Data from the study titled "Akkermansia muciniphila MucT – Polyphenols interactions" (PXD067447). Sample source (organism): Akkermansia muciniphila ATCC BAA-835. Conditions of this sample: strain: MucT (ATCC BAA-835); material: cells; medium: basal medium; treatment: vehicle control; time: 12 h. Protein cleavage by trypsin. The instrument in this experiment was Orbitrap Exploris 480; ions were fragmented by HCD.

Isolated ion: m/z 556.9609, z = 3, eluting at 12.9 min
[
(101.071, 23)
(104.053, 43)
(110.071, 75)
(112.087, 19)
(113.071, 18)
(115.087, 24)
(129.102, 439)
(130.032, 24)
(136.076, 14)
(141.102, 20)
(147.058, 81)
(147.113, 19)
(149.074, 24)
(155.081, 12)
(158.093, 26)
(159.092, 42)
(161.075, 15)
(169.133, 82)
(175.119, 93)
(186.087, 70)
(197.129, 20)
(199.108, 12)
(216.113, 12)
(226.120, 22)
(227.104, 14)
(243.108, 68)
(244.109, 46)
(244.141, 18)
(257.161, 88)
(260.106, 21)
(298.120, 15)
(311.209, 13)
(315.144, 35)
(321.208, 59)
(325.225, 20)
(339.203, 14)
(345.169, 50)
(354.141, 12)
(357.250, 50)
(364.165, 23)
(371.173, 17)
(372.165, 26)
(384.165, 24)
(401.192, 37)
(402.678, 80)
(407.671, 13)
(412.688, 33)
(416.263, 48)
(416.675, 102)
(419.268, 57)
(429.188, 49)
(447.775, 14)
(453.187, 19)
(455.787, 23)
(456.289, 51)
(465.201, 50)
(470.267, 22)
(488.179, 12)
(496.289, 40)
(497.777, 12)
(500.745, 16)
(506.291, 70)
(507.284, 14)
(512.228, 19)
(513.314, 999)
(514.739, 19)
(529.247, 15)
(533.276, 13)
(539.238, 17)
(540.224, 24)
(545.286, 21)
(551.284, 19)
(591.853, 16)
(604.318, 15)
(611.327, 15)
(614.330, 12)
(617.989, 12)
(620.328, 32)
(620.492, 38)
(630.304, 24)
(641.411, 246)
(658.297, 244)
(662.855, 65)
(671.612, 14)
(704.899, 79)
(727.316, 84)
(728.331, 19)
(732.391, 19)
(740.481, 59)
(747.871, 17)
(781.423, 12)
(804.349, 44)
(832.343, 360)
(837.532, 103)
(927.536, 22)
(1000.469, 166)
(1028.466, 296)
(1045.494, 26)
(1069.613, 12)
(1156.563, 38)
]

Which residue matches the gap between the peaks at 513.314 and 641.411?
Difference 128.097, in line with lysine (K) (residue mass 128.095).

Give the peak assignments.
- y1, 175.119
- y4, 416.263
- y5, 513.314
- y5(2+), 257.161
- y6, 641.411
- y6(2+), 321.208
- y7, 740.481
- y8, 837.532
- y8(2+), 419.268
- y9(2+), 506.291
- y11(2+), 614.330
- y12(2+), 662.855
- b3, 345.169
- b6, 658.297
- b7, 832.343
- b7(2+), 416.675
- b8(2+), 465.201
- b9, 1028.466
- b9(2+), 514.739
- b10, 1156.563
- b14(2+), 747.871
- y1-NH3, 158.093
- y5-NH3, 496.289
- y9-NH3(2+), 497.777
- y13-NH3(2+), 732.391
- b5-NH3, 512.228
- b7-H2O(2+), 407.671
- a2, 161.075
- a6, 630.304
- a7, 804.349
- a9, 1000.469
- prec-NH3(3+), 551.284
- internal PG, 155.081
- internal PV-CO, 169.133
- internal PV, 197.129
- internal PGA, 226.120
- internal PVK, 325.225
- internal PGAI, 339.203
- internal C[Propionamide]PV, 371.173
- internal PSEC[Propionamide], 488.179
- imm M, 104.053
- imm R-NH3, 112.087

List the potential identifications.
GMRPSEC[Propionamide]PVKPGAIR [probable, 90%]

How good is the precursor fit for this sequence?
+0.5 ppm, based on a calculated m/z of 556.9606.

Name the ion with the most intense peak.
Identity of m/z 513.314: y5 - the last 5 residues (PGAIR), charge 1+.

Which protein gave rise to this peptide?
Aspartyl/glutamyl-tRNA(Asn/Gln) amidotransferase subunit B (gatB, B2UMA7), residues 369 to 383.

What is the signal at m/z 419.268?
m/z 419.268 is assigned as y8(2+), that is, the last 8 residues (PVKPGAIR), charge 2+.